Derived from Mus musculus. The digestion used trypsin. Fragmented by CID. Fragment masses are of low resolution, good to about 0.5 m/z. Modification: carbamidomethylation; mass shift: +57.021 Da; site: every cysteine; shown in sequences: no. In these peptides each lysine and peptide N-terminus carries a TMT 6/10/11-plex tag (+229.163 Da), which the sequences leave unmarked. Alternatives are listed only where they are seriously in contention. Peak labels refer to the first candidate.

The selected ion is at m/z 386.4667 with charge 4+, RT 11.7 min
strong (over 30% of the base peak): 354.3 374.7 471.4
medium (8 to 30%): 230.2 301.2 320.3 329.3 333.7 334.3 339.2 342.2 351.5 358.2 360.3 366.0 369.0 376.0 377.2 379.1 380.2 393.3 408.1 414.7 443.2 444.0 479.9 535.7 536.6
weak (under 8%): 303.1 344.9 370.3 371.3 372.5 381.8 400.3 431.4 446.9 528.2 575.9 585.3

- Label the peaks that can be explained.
  303.1 y3, 334.3 y7²⁺, 431.4 y9²⁺, 479.9 y10²⁺, 400.3 b2, 471.4 b3, 370.3 b7²⁺, 535.7 b10²⁺

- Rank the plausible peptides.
  GLAGGPGHGHVAAGR (secure)

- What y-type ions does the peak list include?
  y3, y7, y9 and y10.